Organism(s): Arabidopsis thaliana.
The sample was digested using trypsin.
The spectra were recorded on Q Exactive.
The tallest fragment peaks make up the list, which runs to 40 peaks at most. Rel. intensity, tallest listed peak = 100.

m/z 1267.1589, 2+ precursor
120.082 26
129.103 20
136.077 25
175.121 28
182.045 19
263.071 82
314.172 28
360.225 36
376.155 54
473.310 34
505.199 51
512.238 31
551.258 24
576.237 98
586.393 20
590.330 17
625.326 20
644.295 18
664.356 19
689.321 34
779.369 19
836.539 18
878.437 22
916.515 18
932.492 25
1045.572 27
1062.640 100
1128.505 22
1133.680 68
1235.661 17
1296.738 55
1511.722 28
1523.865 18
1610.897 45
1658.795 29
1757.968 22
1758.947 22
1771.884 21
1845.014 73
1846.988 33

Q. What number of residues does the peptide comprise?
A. Peptide length = 22 residues.

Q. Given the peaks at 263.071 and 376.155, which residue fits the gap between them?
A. Measured gap 113.084 versus residue mass 113.084: a match to leucine or isoleucine (L/I).

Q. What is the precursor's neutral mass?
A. Evaluating 2 × (m/z − 1.00728) gives 2532.303 Da.

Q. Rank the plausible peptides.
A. DM(+15.99)IEAISFSNLYAPEHLIINVK (confidence 0.99)

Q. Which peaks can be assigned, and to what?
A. 1062.640 [y9+], 576.237 [b5+], 263.071 [b2+], 1845.014 [y16+], 1133.680 [y10+], 1296.738 [y11+], 376.155 [b3+], 505.199 [b4+], 1610.897 [y14+], 360.225 [y3+], 473.310 [y4+], 689.321 [b6+], 512.238 [b5-CH4SO+], 314.172 [internal IEA], 120.082 [Imm-F], 136.077 [Imm-Y], 1757.968 [y15+], 625.326 [b6-CH4SO+], 129.103 [y1-H2O+], 586.393 [y5+], 1523.865 [y13+], 836.539 [y7+], 590.330 [internal PEHLI]

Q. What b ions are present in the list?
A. b2, b3, b4, b5 and b6.